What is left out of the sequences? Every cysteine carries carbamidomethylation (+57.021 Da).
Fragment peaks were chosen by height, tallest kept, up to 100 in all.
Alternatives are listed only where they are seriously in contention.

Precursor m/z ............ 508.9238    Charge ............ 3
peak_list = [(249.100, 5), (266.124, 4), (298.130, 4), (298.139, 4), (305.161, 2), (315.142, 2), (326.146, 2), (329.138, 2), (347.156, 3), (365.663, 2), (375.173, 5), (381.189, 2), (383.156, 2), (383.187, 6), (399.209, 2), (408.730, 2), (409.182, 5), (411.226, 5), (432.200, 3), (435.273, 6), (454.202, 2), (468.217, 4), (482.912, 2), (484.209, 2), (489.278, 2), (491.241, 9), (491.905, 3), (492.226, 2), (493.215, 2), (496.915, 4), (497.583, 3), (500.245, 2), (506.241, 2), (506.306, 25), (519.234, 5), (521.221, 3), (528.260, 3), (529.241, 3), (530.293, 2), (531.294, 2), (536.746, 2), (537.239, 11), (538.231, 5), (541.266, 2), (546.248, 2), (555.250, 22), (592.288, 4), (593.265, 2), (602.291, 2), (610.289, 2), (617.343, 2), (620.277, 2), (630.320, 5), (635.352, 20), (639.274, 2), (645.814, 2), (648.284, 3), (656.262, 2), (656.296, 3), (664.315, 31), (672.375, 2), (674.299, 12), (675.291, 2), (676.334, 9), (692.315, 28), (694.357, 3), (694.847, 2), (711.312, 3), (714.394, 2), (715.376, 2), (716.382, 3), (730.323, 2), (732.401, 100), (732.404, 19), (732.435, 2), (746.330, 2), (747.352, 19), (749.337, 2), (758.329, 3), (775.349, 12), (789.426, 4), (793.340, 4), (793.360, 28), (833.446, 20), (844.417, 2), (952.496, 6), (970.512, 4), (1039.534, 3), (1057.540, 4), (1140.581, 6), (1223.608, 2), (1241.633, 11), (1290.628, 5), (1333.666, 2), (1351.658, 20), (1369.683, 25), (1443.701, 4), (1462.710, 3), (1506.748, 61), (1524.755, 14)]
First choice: HQTTSHTPEALFR
Chance of being right: 99%
Chemical formula: C66H101N21O21; Share of listed intensity explained: 49%; Cleavages seen: 10 of 12; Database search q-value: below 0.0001; Protein: Outer membrane protein assembly factor BamD (bamD, Q9A6U9); Protein's organism: Caulobacter vibrioides; Precursor neutral mass: 1523.750 Da; Order not fixed by the main ion series: F12-R13
Assignments:
664.315,a6
692.315,b6
793.360,b7
506.306,y4
1369.683,y12-H2O
555.250,b5
635.352,y5
833.446,y7
732.404,y6
1524.755,parent
674.299,b6-H2O
775.349,b7-H2O
537.239,b5-H2O
1241.633,y11-H2O
952.496,y8-H2O
435.273,y3
1140.581,y10-H2O
411.226,int(PEAL)
630.320,y11²⁺
249.100,b2-NH3
538.231,b5-NH3
970.512,y8
266.124,b2
298.139,int(PEA)
468.217,b4
1057.540,y9
1039.534,y9-H2O
694.357,y12²⁺
617.343,y5-H2O
715.376,y6-NH3
602.291,b11²⁺
714.394,y6-H2O
489.278,y4-NH3
536.746,b10-H2O²⁺
305.161,y2-NH3
326.146,int(TSH)
675.291,b6-NH3

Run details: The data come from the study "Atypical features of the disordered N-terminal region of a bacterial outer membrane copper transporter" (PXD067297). Biological source: Caulobacter vibrioides NA1000. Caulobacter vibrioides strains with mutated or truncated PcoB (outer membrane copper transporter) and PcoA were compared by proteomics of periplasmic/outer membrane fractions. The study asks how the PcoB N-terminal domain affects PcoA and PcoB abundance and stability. The sample: strain: NA1000; medium: PYE. For digestion, trypsin was used. Source instrument: timsTOF Pro.